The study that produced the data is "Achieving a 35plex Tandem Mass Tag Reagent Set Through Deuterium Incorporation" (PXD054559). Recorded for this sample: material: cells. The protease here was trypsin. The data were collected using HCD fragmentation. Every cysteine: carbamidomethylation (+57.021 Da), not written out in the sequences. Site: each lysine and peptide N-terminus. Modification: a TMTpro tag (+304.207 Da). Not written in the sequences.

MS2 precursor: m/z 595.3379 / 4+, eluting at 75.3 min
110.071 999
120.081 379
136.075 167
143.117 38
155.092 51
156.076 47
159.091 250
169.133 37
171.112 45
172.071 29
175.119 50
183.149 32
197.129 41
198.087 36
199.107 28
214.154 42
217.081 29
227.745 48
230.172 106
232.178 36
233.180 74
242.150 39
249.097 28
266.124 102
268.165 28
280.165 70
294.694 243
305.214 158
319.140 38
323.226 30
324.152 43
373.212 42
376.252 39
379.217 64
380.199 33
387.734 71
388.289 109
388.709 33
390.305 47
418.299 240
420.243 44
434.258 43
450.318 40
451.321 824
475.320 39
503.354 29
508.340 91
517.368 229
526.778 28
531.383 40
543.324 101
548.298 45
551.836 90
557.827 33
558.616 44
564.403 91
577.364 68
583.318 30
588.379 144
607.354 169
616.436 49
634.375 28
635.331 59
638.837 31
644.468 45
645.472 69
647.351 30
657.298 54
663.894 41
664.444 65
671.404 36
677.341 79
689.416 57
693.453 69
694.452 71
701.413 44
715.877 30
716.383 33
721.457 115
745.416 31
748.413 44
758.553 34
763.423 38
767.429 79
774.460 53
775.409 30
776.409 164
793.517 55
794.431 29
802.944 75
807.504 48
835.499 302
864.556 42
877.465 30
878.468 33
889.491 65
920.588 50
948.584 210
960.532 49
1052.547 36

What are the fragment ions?
y1: 451.321
y2: 588.379
y2^2: 294.694
y3: 774.460
y3^2: 387.734
y4: 889.491
y5: 1052.547
y5^2: 526.778
y6^2: 583.318
y7^2: 647.351
y8^2: 715.877
b1: 418.299
b2: 517.368
b3: 664.444
b4: 721.457
b5: 835.499
b6: 948.584
b7^2: 543.324
b8^2: 607.354
b9^2: 663.894
b11^2: 802.944
y3-17^2: 379.217
y7-17^2: 638.837
y9-18^2: 763.423
b11-17^2: 794.431
a1: 390.305
a5: 807.504
a6: 920.588
int. GN: 172.071
int. QI-28: 214.154
int. QI: 242.150
int. HQ: 266.124
int. FGN: 319.140
immonium H: 110.071
immonium F: 120.081
immonium Y: 136.075
immonium W: 159.091
tag ion: 305.214
y8^2 13C: 716.383

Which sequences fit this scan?
1. IVFGNIHQIYDWHK (almost certain)

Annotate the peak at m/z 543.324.
Peak m/z 543.324 -> b7^2: the first 7 residues (IVFGNIH), charge 2+.